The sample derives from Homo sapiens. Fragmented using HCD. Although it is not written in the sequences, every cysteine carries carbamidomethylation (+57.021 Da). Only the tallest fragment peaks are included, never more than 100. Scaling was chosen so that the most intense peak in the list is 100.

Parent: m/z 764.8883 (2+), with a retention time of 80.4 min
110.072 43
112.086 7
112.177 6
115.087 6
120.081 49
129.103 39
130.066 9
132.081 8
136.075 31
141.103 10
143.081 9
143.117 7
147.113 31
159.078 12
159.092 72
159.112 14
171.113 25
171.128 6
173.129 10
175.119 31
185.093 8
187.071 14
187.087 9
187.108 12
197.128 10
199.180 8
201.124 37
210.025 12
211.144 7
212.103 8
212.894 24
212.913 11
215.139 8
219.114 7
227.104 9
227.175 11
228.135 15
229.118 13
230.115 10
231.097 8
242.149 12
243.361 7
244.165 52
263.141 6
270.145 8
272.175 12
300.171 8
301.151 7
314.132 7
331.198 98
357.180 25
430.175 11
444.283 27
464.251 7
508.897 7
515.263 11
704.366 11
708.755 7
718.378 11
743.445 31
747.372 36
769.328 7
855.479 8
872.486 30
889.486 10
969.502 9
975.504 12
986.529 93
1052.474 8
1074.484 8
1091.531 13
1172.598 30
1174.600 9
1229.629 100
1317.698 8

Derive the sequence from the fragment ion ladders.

Precursor m/z = 764.8883, charge = 2+, neutral mass = 1527.762 Da.

y series, C-terminal end first, starting from the mass of water plus a proton (19.018):
y1 147.113: +128.095 = K
y2 244.165: +97.052 = P
y3 331.198: +87.033 = S
y4 444.283: +113.085 = L/I
y6 743.445: +299.162 = a mass that would fit L/I + W
y7 872.486: +129.041 = E
y8 986.529: +114.043 = N
y9 1172.598: +186.069 = W
y10 1229.629: +57.031 = G
Step from the last y ion to MH+: 299.14 = an unassigned stretch

Take a proton (1.007) as the start and read the b series from the N-terminus:
b ion 187.071: +186.064 = a mass that would fit W, or A + D, or E + G
b ion 357.180: +170.109 = a mass that would fit A + V, or G + L/I

Joining the ladders at b 187.071 and y 1229.629: 113.08 = L/I

Putting the steps together: (186.064 Da)LGWNE(299.162 Da)LSPK. This is not a full sequence. L is written for L/I.

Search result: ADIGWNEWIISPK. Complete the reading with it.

The gap of 186.064 is AD, calculated 186.064.
The gap of 299.162 is WI, calculated 299.163.
Calculated mass 1527.772 Da; observed 1527.762 Da.

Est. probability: 0.90
Ions assigned:
- y1 +K, 147.113
- y2 +P, 244.165
- y3 +S, 331.198
- y4 +I, 444.283
- y6 +WI, 743.445
- y7 +E, 872.486
- y8 +N, 986.529
- y9 +W, 1172.598
- y10 +G, 1229.629
- b2 +AD, 187.071
- b4 +IG, 357.180
- y1-H2O, 129.103
- y8-NH3, 969.502
- a2, 159.078
- internal IG-CO, 143.117
- internal IG, 171.113
- internal IS-CO, 173.129
- internal SP, 185.093
- internal II-CO, 199.180
- internal IS, 201.124
- internal II, 227.175
- internal DI, 229.118
- internal WI-CO, 272.175
- internal WI, 300.171
- internal WNE, 430.175
- imm W, 159.092